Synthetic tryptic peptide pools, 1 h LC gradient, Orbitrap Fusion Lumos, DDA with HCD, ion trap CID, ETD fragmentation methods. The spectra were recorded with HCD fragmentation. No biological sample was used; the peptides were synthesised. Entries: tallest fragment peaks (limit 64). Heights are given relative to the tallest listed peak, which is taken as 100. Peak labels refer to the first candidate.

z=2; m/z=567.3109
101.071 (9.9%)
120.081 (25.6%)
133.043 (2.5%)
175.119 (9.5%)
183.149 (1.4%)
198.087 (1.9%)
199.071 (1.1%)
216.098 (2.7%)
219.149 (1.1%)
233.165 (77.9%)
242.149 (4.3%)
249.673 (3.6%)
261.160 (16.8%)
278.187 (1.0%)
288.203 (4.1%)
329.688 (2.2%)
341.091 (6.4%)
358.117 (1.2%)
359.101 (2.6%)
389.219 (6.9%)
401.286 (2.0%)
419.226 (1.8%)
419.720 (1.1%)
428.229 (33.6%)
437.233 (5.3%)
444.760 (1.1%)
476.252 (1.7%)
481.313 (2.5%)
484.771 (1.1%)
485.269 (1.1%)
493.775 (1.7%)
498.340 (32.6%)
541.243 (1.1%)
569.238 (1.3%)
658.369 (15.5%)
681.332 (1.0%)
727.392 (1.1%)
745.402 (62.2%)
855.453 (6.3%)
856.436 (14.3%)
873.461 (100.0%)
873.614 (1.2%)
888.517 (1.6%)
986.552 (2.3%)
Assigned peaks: 175.119 y1 | 288.203 y2 | 401.286 y3 | 498.340 y4 | 249.673 y4 2+ | 658.369 y5 | 329.688 y5 2+ | 745.402 y6 | 873.461 y7 | 437.233 y7 2+ | 986.552 y8 | 493.775 y8 2+ | 261.160 b2 | 389.219 b3 | 476.252 b4 | 481.313 y4-NH3 | 727.392 y6-H2O | 855.453 y7-H2O | 856.436 y7-NH3 | 428.229 y7-H2O 2+ | 484.771 y8-H2O 2+ | 233.165 a2 | 198.087 internal QS-H2O | 216.098 internal QS | 242.149 internal IQ | 101.071 imm(Q) | 120.081 imm(F) | 133.043 imm(C(cam)) | 485.269 y8-H2O 2+ isotope
Candidate sequences:
1. FIQSC[Carbamidomethyl]PIIR	0.99
Calculated monoisotopic mass: 1132.6063 Da; Error: +0.8 ppm; Explained intensity: 95%; Bond coverage: 8 of 8; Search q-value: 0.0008; Order taken from the database: none